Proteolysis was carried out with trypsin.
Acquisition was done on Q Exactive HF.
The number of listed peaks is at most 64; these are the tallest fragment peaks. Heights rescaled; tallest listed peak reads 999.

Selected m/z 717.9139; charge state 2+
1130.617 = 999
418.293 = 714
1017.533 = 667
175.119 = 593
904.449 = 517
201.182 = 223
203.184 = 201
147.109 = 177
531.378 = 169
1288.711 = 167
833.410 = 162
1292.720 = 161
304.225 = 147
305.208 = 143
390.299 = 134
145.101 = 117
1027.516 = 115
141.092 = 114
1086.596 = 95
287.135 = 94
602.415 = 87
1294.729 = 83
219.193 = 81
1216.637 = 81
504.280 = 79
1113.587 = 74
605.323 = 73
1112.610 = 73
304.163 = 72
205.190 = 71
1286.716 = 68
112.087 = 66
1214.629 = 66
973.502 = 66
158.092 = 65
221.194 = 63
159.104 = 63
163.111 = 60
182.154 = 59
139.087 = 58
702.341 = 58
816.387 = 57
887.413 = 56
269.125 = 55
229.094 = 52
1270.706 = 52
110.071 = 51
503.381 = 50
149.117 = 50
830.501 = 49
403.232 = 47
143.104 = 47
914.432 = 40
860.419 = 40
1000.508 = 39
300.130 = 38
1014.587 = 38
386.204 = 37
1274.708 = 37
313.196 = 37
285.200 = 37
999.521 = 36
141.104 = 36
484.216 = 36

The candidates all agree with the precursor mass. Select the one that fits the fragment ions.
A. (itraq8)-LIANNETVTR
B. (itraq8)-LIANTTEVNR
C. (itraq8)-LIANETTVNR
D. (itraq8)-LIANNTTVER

D, that is, (itraq8)-LIANNTTVER. Matched b and y ions: 9 for A, 7 for B, 7 for C and 12 for D.

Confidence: 99%
What each peak is:
ion	m/z
immonium R-NH3	112.087
y1-NH3	158.092
y1	175.119
internal-NN	229.094
y2-NH3	287.135
internal-ANN	300.130
y2	304.163
y3-NH3	386.204
a1	390.299
y3	403.232
b1	418.293
a2	503.381
y4	504.280
b2	531.378
b3	602.415
y5	605.323
y6-NH3	702.341
y7-NH3	816.387
b5	830.501
y7	833.410
y8-NH3	887.413
y8	904.449
y9-H2O	999.521
y9-NH3	1000.508
b7-H2O	1014.587
y9	1017.533